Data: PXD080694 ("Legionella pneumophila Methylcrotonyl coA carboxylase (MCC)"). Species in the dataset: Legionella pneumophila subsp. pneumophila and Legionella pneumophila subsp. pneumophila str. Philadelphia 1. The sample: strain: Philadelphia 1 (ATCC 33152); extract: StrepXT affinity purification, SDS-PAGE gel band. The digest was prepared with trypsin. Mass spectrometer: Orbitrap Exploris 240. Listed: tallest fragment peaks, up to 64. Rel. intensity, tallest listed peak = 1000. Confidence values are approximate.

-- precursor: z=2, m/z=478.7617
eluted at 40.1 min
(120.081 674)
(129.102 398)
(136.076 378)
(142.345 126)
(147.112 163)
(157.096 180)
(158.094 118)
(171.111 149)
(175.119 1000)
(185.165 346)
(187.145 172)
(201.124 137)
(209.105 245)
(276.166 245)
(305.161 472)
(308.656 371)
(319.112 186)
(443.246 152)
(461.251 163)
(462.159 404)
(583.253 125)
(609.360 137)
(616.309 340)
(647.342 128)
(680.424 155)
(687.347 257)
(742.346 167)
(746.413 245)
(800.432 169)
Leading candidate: GVIAPQDTR
Est. probability: 99%
Bonds covered: 5 of 8
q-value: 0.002
Protein's organism: Legionella pneumophila
Peptide ends: one end was not made by the enzyme
Order not shown by the fragments: G1-V2, P5-D7
Annotated peaks: 175.119 = y1; 129.102 = a2; 308.656 = y5^2+; 616.309 = y5; 687.347 = y6; 276.166 = y2; 157.096 = b2; 800.432 = y7; 158.094 = y1-NH3